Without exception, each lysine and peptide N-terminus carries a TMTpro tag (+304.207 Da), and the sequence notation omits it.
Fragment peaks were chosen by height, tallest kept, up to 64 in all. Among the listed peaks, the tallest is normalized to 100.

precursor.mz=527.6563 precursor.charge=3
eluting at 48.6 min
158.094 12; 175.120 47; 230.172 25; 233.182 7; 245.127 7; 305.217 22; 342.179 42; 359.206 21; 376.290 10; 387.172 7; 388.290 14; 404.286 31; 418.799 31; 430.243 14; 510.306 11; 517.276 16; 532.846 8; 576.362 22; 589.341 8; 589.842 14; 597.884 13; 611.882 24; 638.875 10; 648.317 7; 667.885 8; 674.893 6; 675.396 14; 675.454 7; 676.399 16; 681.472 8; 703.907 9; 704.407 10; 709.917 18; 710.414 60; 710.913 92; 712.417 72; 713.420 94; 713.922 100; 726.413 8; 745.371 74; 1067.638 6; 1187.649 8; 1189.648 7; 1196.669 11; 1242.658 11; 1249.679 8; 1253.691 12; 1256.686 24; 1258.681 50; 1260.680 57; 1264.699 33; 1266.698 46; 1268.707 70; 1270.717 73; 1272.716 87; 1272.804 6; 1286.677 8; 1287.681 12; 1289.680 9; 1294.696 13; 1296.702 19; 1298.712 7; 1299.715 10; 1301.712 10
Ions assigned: 745.37 (y7), 175.12 (y1), 342.18 (y3-17), 404.29 (b1), 418.80 (b2^2), 611.88 (b6^2), 576.36 (b5^2), 305.22 (intact tag), 359.21 (y3), 517.28 (y5), 430.24 (y4), 158.09 (y1-17), 376.29 (a1), 532.85 (b4^2), 589.34 (y8^2), 245.13 (y2-17), 387.17 (internal PMSA), 648.32 (y6)
Candidates:
1. VKPMSAPSR (99%)
Modifications: only the fixed ones
Mass error: +6.7 ppm
Explained intensity: 25%
Neutral mass: 1579.947 Da

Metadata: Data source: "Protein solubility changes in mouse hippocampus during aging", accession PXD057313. Source species: Mus musculus. The digesting enzyme was trypsin. Instrument and fragmentation method: Orbitrap Exploris 480, HCD.